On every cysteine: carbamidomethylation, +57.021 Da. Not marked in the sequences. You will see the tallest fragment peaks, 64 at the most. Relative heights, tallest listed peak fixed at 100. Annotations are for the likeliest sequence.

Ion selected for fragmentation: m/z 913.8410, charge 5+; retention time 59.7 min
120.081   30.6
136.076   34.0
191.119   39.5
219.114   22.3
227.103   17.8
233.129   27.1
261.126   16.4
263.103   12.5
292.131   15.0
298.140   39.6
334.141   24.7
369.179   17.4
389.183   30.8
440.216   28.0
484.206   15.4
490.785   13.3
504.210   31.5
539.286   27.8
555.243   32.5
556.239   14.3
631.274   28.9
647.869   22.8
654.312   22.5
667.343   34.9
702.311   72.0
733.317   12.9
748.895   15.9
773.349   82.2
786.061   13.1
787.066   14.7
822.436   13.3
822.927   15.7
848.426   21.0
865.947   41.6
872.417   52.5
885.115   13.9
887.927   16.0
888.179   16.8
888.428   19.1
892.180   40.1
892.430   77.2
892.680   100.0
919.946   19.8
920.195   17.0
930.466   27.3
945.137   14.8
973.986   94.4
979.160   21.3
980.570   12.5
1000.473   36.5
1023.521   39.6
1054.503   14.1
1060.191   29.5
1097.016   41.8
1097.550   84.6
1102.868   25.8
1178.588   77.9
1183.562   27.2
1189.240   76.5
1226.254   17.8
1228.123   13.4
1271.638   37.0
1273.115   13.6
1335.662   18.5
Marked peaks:
- 120.081: Imm-F
- 136.076: Imm-Y
- 191.119: a2
- 219.114: b2
- 227.103: int. PE
- 233.129: int. PY-CO
- 261.126: int. PY
- 263.103: int. FD
- 292.131: int. YQ
- 298.140: int. PEA
- 334.141: b3
- 369.179: int. PEAA
- 389.183: int. QPY
- 440.216: int. PEAAA
- 490.785: y8(2+)
- 504.210: int. PYQD
- 539.286: int. PEAAAV
- 631.274: b6
- 647.869: y11(2+)
- 702.311: b7
- 733.317: int. PYQDQT
- 748.895: y13(2+)
- 773.349: b8
- 786.061: y20(3+)
- 822.436: y14(2+)
- 865.947: y15(2+)
- 872.417: b9
- 930.466: y16(2+)
- 945.137: y24(3+)
- 973.986: y17(2+)
- 980.570: y8
- 1000.473: b10
- 1023.521: y18(2+)
- 1178.588: y20(2+)
- 1189.240: y30(3+)
- 1228.123: y21(2+)
- 1271.638: y22(2+)
- 1335.662: y23(2+)
Peptide candidates: {"AFDPEAAAVQPYQDQTYQSVYFVSESFSDAKDKLRSYASR": "99%"}
Molecular formula: C204H298N52O68 | Calculated monoisotopic mass: 4564.1459 Da | Mass error: +5.0 ppm | Share of listed intensity explained: 62% | Bond coverage: 20 of 39 | Protein's organism: Homo sapiens | Neutral mass: 4564.169 Da

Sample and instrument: The sample was sourced from Homo sapiens. Protein digestion was performed with trypsin. The method of fragmentation was HCD.